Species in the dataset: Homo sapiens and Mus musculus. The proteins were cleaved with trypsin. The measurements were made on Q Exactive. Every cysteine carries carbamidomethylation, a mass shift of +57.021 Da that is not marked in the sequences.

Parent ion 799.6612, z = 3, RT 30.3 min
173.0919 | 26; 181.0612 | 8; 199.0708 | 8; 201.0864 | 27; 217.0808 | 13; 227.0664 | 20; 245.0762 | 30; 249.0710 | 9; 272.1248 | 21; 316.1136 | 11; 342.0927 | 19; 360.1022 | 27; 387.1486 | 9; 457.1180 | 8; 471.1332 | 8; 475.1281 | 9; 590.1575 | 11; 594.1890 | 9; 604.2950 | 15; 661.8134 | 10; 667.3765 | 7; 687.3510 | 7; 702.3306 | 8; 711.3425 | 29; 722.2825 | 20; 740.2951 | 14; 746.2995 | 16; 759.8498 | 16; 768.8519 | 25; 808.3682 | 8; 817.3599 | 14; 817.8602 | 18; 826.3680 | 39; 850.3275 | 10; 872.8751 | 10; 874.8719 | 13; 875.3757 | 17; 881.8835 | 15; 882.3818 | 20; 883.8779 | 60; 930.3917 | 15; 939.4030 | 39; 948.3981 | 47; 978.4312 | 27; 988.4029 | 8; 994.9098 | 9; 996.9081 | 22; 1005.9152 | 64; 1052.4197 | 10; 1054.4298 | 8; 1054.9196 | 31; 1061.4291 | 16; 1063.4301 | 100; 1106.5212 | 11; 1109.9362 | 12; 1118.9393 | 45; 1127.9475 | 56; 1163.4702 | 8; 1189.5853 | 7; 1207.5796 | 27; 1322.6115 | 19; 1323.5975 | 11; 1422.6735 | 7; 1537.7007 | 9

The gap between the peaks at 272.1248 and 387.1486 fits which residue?
Difference 115.0238, in line with aspartate (D) (residue mass 115.0269).

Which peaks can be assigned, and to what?
m/z 249.0710: y2 +DD
m/z 594.1890: y5 +TDE
m/z 722.2825: y6 +K
m/z 850.3275: y7 +Q
m/z 978.4312: y8 +K
m/z 1106.5212: y9 +K
m/z 1207.5796: y10 +T
m/z 604.2950: y10++
m/z 1322.6115: y11 +D
m/z 661.8134: y11++
m/z 711.3425: y12++ +V
m/z 768.8519: y13++ +D
m/z 826.3680: y14++ +D
m/z 883.8779: y15++ +D
m/z 948.3981: y16++ +E
m/z 1005.9152: y17++ +D
m/z 1063.4301: y18++ +D
m/z 1127.9475: y19++ +E
m/z 1163.4702: y20++ +A
m/z 272.1248: b3 +AAE
m/z 387.1486: b4 +D
m/z 360.1022: y3-H2O
m/z 475.1281: y4-H2O
m/z 1189.5853: y10-H2O
m/z 702.3306: y12-H2O++
m/z 759.8498: y13-H2O++
m/z 817.3599: y14-H2O++
m/z 817.8602: y14-NH3++
m/z 874.8719: y15-H2O++
m/z 875.3757: y15-NH3++
m/z 939.4030: y16-H2O++
m/z 996.9081: y17-H2O++
m/z 1054.4298: y18-H2O++
m/z 1054.9196: y18-NH3++
m/z 1118.9393: y19-H2O++
m/z 173.0919: internal-AE-CO
m/z 199.0708: internal-DT-H2O
m/z 201.0864: internal-AE
m/z 217.0808: internal-DT
m/z 227.0664: internal-ED-H2O
m/z 245.0762: internal-ED
m/z 316.1136: internal-AED

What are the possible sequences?
AAEDDEDDDVDTKKQKTDEDD
Certainty: very strong, 99%
Could also be: none found

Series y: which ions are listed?
y2, y5, y6, y7, y8, y9, y10, y11, y12, y13, y14, y15, y16, y17, y18, y19 and y20.